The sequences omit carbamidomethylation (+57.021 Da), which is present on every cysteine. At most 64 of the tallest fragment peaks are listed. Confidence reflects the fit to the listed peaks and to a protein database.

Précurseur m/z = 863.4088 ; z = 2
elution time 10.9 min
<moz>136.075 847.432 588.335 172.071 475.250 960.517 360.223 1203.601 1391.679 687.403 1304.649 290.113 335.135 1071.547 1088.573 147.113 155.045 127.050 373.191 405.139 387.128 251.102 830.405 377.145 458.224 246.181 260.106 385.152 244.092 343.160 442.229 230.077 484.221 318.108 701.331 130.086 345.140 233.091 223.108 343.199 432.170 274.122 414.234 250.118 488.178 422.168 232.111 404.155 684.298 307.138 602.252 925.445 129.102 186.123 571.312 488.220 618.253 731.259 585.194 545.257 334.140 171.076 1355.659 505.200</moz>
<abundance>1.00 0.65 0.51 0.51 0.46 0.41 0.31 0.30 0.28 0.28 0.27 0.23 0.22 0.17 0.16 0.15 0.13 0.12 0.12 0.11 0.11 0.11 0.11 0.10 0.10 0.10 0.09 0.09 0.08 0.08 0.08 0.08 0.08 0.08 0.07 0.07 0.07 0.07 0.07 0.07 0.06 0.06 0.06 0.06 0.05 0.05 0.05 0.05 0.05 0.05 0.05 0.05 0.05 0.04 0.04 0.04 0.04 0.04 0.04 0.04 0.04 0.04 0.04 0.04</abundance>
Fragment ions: y1 +K at 147.11, y2 +V at 246.18, y3 +N at 360.22, y4 +D at 475.25, y5 +L at 588.34, y6 +V at 687.40, y7 +C at 847.43, y8 +L at 960.52, y9 +Q at 1088.57, y10 +D at 1203.60, y11 +T at 1304.65, y12 +S at 1391.68, b2 +GN at 172.07, b3 +Y at 335.14, b4 +S at 422.17, y1-18 at 129.10, y1-17 at 130.09, y3-17 at 343.20, y4-17 at 458.22, y5-17 at 571.31, y7-17 at 830.41, y9-17 at 1071.55, b2-17 at 155.05, b3-17 at 318.11, b4-18 at 404.16, b4-17 at 405.14, b5-18 at 505.20, a3 at 307.14, int YS-28 at 223.11, int DN at 230.08, int CV-28 at 232.11, int YS-18 at 233.09, int DQ at 244.09, int YS at 251.10, int CV at 260.11, int LC at 274.12, int LDN at 343.16, int TDQ at 345.14, int LCV at 373.19, int STDQ at 432.17, int VLDN at 442.23, int CVLD at 488.22, immonium Y at 136.08
First choice: GNYSTDQLCVLDNVK, probability 99%
Modifications: only the fixed ones | Molecular formula: C72H116N20O27S | Calculated mass: 1724.8039 Da | Precursor error: -0.5 ppm | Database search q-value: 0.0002 | Order not fixed by the main ion series: G1-N2

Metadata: The sample was digested using trypsin. Note that the instrument was Orbitrap Fusion Lumos.